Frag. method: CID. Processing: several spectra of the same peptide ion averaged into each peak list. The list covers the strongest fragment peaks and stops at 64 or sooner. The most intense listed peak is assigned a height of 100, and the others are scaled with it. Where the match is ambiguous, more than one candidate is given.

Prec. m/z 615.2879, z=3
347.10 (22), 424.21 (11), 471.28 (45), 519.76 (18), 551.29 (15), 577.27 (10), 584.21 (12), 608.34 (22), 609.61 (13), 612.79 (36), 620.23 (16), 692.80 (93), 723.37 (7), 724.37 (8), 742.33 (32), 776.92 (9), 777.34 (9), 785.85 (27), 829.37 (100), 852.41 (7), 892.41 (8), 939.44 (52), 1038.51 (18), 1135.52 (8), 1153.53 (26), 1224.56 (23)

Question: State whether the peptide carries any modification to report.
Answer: Affirmative: carbamidomethylation on C6.

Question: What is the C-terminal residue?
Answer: Lysine [K].

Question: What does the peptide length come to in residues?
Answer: 17 residues long.

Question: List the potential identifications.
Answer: SVSSVC[+57.0215]ADVSEDHPNIK, probability 0.99

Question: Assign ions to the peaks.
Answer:
829.37	y15++
692.80	y12++
939.44	y8
471.28	y4
612.79	y11++
742.33	y13++
785.85	y14++
1153.53	y10
1224.56	y11
608.34	y5
347.10	internal C[+57.0215]AD
519.76	y9++
1038.51	y9
609.61	p-NH3+++
577.27	y10++
777.34	y14-NH3++
1135.52	y10-H2O
723.37	y6
852.41	y7